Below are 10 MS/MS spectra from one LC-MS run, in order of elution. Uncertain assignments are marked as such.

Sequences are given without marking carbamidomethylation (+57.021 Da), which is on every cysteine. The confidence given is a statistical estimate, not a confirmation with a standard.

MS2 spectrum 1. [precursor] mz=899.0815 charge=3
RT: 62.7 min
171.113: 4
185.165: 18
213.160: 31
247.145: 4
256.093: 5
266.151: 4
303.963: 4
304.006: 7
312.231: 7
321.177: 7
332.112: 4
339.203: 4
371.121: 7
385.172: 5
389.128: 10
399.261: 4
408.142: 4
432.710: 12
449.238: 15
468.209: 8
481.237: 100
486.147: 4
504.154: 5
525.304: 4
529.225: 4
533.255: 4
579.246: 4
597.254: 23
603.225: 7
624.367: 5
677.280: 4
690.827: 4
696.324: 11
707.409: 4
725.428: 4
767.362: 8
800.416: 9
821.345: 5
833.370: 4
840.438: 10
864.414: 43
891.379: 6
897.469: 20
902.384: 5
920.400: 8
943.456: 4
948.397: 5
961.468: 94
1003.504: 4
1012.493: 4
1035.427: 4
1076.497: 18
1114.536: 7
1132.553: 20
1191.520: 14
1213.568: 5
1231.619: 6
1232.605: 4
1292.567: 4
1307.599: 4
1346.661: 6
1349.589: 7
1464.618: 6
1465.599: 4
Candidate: VLVSGPATDYEVN(deam)GTDDPPAVEM(ox)SSK [90%]
Modifications: deamidation on N13 and oxidation on M23
Peak annotations:
171.113: 4 (internal AV)
185.165: 18 (a2)
213.160: 31 (b2)
247.145: 4 (?)
256.093: 5 (?)
266.151: 4 (internal PPA)
303.963: 4 (?)
304.006: 7 (?)
312.231: 7 (b3)
321.177: 7 (y3)
332.112: 4 (internal TDD)
339.203: 4 (?)
371.121: 7 (?)
385.172: 5 (internal PATD)
389.128: 10 (internal N(deam)GTD)
399.261: 4 (b4)
408.142: 4 (internal DYE)
432.710: 12 (y8(2+))
449.238: 15 (y9-CH4SO(2+))
468.209: 8 (y4)
481.237: 100 (y9(2+))
486.147: 4 (?)
504.154: 5 (?)
525.304: 4 (?)
529.225: 4 (?)
533.255: 4 (y5-CH4SO)
579.246: 4 (y5-H2O)
597.254: 23 (y5)
603.225: 7 (?)
624.367: 5 (b7)
677.280: 4 (internal PATDYE)
690.827: 4 (?)
696.324: 11 (y6)
707.409: 4 (b8-H2O)
725.428: 4 (?)
767.362: 8 (y7)
800.416: 9 (y8-CH4SO)
821.345: 5 (?)
833.370: 4 (?)
840.438: 10 (?)
864.414: 43 (y8)
891.379: 6 (?)
897.469: 20 (y9-CH4SO)
902.384: 5 (?)
920.400: 8 (?)
943.456: 4 (y9-H2O)
948.397: 5 (?)
961.468: 94 (y9)
1003.504: 4 (b10)
1012.493: 4 (y10-CH4SO)
1035.427: 4 (?)
1076.497: 18 (y10)
1114.536: 7 (b11-H2O)
1132.553: 20 (b11)
1191.520: 14 (y11)
1213.568: 5 (?)
1231.619: 6 (b12)
1232.605: 4 (?)
1292.567: 4 (y12)
1307.599: 4 (?)
1346.661: 6 (?)
1349.589: 7 (y13)
1464.618: 6 (y14)
1465.599: 4 (?)

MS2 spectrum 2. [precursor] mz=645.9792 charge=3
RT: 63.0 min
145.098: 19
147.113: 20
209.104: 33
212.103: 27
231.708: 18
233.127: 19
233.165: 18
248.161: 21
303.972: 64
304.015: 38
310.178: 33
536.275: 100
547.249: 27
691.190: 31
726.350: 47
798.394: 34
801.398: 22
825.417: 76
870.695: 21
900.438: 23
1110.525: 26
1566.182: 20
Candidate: KYVYGDVPNTFDPEYK with an M+1 precursor [90%]
Modifications: none
Peak annotations:
145.098: 19 (?)
147.113: 20 (y1)
209.104: 33 (?)
212.103: 27 (internal PN)
231.708: 18 (?)
233.127: 19 (?)
233.165: 18 (?)
248.161: 21 (?)
303.972: 64 (?)
304.015: 38 (?)
310.178: 33 (y2)
536.275: 100 (y4)
547.249: 27 (y9-NH3(2+))
691.190: 31 (?)
726.350: 47 (b6)
798.394: 34 (?)
801.398: 22 (?)
825.417: 76 (b7)
870.695: 21 (?)
900.438: 23 (?)
1110.525: 26 (y9)
1566.182: 20 (?)

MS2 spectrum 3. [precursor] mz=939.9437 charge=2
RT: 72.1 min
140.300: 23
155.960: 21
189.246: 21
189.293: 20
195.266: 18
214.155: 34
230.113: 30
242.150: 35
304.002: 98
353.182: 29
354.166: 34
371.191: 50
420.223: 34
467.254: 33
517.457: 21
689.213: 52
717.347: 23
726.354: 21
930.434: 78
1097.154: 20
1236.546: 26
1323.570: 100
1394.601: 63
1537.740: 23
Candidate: QLELASDTQEEVDSWK with an M+1 precursor [90%]
Modifications: none
Peak annotations:
140.300: 23 (?)
155.960: 21 (?)
189.246: 21 (?)
189.293: 20 (?)
195.266: 18 (?)
214.155: 34 (a2)
230.113: 30 (internal TQ)
242.150: 35 (b2)
304.002: 98 (?)
353.182: 29 (b3-H2O)
354.166: 34 (b3-NH3)
371.191: 50 (b3)
420.223: 34 (y3)
467.254: 33 (b4-NH3)
517.457: 21 (?)
689.213: 52 (?)
717.347: 23 (?)
726.354: 21 (?)
930.434: 78 (p-H2O(2+))
1097.154: 20 (?)
1236.546: 26 (y10)
1323.570: 100 (y11)
1394.601: 63 (y12)
1537.740: 23 (?)

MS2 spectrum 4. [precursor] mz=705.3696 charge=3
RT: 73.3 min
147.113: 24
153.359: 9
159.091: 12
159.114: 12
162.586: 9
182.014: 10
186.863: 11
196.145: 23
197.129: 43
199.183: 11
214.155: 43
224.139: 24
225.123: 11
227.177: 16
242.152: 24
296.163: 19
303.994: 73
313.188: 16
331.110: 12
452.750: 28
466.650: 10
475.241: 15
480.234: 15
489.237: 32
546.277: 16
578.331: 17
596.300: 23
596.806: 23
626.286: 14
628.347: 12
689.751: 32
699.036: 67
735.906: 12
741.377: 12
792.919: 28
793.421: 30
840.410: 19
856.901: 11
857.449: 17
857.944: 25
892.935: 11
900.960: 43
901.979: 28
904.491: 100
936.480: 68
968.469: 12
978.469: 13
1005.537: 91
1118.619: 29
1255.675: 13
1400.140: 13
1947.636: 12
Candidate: QLASEDITHITPTQGFNIK with an M+1 precursor [99%]
Modifications: none
Peak annotations:
147.113: 24 (y1)
153.359: 9 (?)
159.091: 12 (?)
159.114: 12 (?)
162.586: 9 (?)
182.014: 10 (?)
186.863: 11 (?)
196.145: 23 (?)
197.129: 43 (?)
199.183: 11 (?)
214.155: 43 (a2)
224.139: 24 (b2-H2O)
225.123: 11 (b2-NH3)
227.177: 16 (?)
242.152: 24 (b2)
296.163: 19 (b3-NH3)
303.994: 73 (?)
313.188: 16 (b3)
331.110: 12 (?)
452.750: 28 (y8(2+))
466.650: 10 (?)
475.241: 15 (?)
480.234: 15 (?)
489.237: 32 (b9-H2O(2+))
546.277: 16 (b10-NH3(2+))
578.331: 17 (y5)
596.300: 23 (b11-H2O(2+))
596.806: 23 (b11-H2O(2+)+i)
626.286: 14 (b6-H2O)
628.347: 12 (y11(2+))
689.751: 32 (?)
699.036: 67 (p-H2O(3+))
735.906: 12 (?)
741.377: 12 (?)
792.919: 28 (y14(2+))
793.421: 30 (y14(2+)+i)
840.410: 19 (b8-H2O)
856.901: 11 (?)
857.449: 17 (y15(2+))
857.944: 25 (y15(2+)+i)
892.935: 11 (?)
900.960: 43 (y16(2+))
901.979: 28 (?)
904.491: 100 (y8)
936.480: 68 (y17(2+))
968.469: 12 (?)
978.469: 13 (?)
1005.537: 91 (y9)
1118.619: 29 (y10)
1255.675: 13 (y11)
1400.140: 13 (?)
1947.636: 12 (?)

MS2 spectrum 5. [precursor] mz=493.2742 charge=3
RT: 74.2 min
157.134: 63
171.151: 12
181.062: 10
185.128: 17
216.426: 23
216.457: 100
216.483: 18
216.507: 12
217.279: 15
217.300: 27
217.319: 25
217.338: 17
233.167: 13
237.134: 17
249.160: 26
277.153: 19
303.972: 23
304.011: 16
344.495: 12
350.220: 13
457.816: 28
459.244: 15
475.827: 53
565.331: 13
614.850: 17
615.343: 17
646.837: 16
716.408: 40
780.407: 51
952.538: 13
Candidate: ALYIVHPTM(ox)FIR with an M+1 precursor [60%]
Peak annotations:
157.134: 63 (a2)
171.151: 12 (?)
181.062: 10 (?)
185.128: 17 (b2)
216.426: 23 (?)
216.457: 100 (?)
216.483: 18 (?)
216.507: 12 (?)
217.279: 15 (?)
217.300: 27 (?)
217.319: 25 (?)
217.338: 17 (?)
233.167: 13 (?)
237.134: 17 (?)
249.160: 26 (?)
277.153: 19 (?)
303.972: 23 (?)
304.011: 16 (?)
344.495: 12 (?)
350.220: 13 (internal IVH)
457.816: 28 (?)
459.244: 15 (y7(2+))
475.827: 53 (?)
565.331: 13 (?)
614.850: 17 (y10-CH4SO(2+))
615.343: 17 (?)
646.837: 16 (y10(2+))
716.408: 40 (y6-CH4SO)
780.407: 51 (y6)
952.538: 13 (y8-CH4SO)

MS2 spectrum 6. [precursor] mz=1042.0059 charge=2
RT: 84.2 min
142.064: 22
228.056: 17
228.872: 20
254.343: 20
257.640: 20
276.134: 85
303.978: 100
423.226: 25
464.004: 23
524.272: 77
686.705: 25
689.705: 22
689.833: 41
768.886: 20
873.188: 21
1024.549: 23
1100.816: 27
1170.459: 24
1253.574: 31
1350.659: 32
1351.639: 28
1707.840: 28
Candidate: FQVDELNQDEQLVTFEK with an M+1 precursor [90%]
Modifications: none
Peak annotations:
142.064: 22 (?)
228.056: 17 (?)
228.872: 20 (?)
254.343: 20 (?)
257.640: 20 (?)
276.134: 85 (b2)
303.978: 100 (?)
423.226: 25 (y3)
464.004: 23 (?)
524.272: 77 (y4)
686.705: 25 (?)
689.705: 22 (?)
689.833: 41 (?)
768.886: 20 (?)
873.188: 21 (?)
1024.549: 23 (?)
1100.816: 27 (?)
1170.459: 24 (?)
1253.574: 31 (?)
1350.659: 32 (y11)
1351.639: 28 (?)
1707.840: 28 (y14)

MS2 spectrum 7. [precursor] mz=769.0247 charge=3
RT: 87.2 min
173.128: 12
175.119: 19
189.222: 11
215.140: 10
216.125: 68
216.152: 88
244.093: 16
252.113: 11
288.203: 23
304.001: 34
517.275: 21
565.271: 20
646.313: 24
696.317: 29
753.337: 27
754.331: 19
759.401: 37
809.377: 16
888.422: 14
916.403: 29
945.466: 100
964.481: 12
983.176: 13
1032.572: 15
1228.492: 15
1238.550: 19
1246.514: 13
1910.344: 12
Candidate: HNAEIMGYQDSIGELENDLR with an M+1 precursor [99%]
Modifications: none
Peak annotations:
173.128: 12 (?)
175.119: 19 (y1)
189.222: 11 (?)
215.140: 10 (?)
216.125: 68 (?)
216.152: 88 (?)
244.093: 16 (internal QD)
252.113: 11 (b2)
288.203: 23 (y2)
304.001: 34 (?)
517.275: 21 (y4)
565.271: 20 (b5)
646.313: 24 (y5)
696.317: 29 (b6)
753.337: 27 (b7)
754.331: 19 (?)
759.401: 37 (y6)
809.377: 16 (?)
888.422: 14 (?)
916.403: 29 (b8)
945.466: 100 (y8)
964.481: 12 (?)
983.176: 13 (?)
1032.572: 15 (?)
1228.492: 15 (b11-H2O)
1238.550: 19 (?)
1246.514: 13 (b11)
1910.344: 12 (?)

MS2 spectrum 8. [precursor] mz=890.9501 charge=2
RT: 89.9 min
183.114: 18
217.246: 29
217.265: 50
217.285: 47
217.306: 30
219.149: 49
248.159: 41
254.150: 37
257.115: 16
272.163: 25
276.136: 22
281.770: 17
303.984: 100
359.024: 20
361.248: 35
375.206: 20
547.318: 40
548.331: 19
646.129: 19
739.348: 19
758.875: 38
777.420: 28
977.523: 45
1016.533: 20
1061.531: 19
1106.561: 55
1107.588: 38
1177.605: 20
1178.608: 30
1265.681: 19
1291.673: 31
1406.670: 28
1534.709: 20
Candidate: VFQNNAESLTEWITK with an M+1 precursor [85%] or VFQN(deam)NAESLTEWITK [5%]
The extra dalton could be deamidation or an isotope peak.
Modifications: none
Peak annotations, taking the likeliest candidate:
183.114: 18 (?)
217.246: 29 (?)
217.265: 50 (?)
217.285: 47 (?)
217.306: 30 (?)
219.149: 49 (a2)
248.159: 41 (y2)
254.150: 37 (?)
257.115: 16 (?)
272.163: 25 (?)
276.136: 22 (?)
281.770: 17 (?)
303.984: 100 (?)
359.024: 20 (?)
361.248: 35 (y3)
375.206: 20 (b3)
547.318: 40 (y4)
548.331: 19 (?)
646.129: 19 (?)
739.348: 19 (?)
758.875: 38 (y13-NH3(2+))
777.420: 28 (y6)
977.523: 45 (y8)
1016.533: 20 (?)
1061.531: 19 (?)
1106.561: 55 (y9)
1107.588: 38 (?)
1177.605: 20 (y10)
1178.608: 30 (y10+i)
1265.681: 19 (?)
1291.673: 31 (y11)
1406.670: 28 (?)
1534.709: 20 (?)

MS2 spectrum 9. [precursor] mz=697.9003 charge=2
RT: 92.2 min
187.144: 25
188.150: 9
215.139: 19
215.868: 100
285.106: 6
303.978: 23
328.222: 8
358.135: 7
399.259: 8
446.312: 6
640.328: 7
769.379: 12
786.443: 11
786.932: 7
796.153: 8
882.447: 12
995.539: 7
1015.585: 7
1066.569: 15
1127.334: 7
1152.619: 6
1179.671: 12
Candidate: TIIAILETYQTK with an M+1 precursor [99%]
Modifications: none
Peak annotations:
187.144: 25 (a2)
188.150: 9 (?)
215.139: 19 (b2)
215.868: 100 (?)
285.106: 6 (?)
303.978: 23 (?)
328.222: 8 (b3)
358.135: 7 (?)
399.259: 8 (b4)
446.312: 6 (?)
640.328: 7 (y5)
769.379: 12 (y6)
786.443: 11 (?)
786.932: 7 (?)
796.153: 8 (?)
882.447: 12 (y7)
995.539: 7 (y8)
1015.585: 7 (?)
1066.569: 15 (y9)
1127.334: 7 (?)
1152.619: 6 (?)
1179.671: 12 (y10)

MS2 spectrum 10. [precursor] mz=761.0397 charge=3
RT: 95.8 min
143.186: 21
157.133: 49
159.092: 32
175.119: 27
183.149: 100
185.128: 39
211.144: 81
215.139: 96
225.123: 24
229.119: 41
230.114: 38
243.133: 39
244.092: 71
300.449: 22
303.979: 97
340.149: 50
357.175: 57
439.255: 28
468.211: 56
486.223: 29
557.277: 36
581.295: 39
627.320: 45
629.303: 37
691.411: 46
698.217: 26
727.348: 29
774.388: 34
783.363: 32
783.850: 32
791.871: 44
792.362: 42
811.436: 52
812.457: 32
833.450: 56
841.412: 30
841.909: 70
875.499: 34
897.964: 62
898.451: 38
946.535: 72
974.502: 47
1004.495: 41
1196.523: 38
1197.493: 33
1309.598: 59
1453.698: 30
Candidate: ELDQLVEMANYYALSHQQK with an M+1 precursor [90%]
Modifications: none
Peak annotations:
143.186: 21 (?)
157.133: 49 (?)
159.092: 32 (?)
175.119: 27 (?)
183.149: 100 (?)
185.128: 39 (?)
211.144: 81 (?)
215.139: 96 (a2)
225.123: 24 (b2-H2O)
229.119: 41 (?)
230.114: 38 (?)
243.133: 39 (b2)
244.092: 71 (?)
300.449: 22 (?)
303.979: 97 (?)
340.149: 50 (b3-H2O)
357.175: 57 (internal LDQ)
439.255: 28 (?)
468.211: 56 (b4-H2O)
486.223: 29 (b4)
557.277: 36 (?)
581.295: 39 (b5-H2O)
627.320: 45 (y5)
629.303: 37 (?)
691.411: 46 (?)
698.217: 26 (?)
727.348: 29 (y12(2+))
774.388: 34 (?)
783.363: 32 (y13-NH3(2+))
783.850: 32 (?)
791.871: 44 (y13(2+))
792.362: 42 (?)
811.436: 52 (y7)
812.457: 32 (?)
833.450: 56 (?)
841.412: 30 (y14(2+))
841.909: 70 (y14(2+)+i)
875.499: 34 (?)
897.964: 62 (?)
898.451: 38 (?)
946.535: 72 (?)
974.502: 47 (y8)
1004.495: 41 (?)
1196.523: 38 (?)
1197.493: 33 (?)
1309.598: 59 (?)
1453.698: 30 (y12)

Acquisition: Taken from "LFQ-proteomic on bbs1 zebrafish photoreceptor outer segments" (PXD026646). The sample was sourced from Danio rerio. Sample details: material: photoreceptor outer segments (retina); genotype: bbs1 knockout; time: adult, 5 months; extract: sucrose gradient enriched outer segments. The proteins were cleaved with trypsin. Spectra were acquired by HCD fragmentation; the instrument was Q Exactive HF.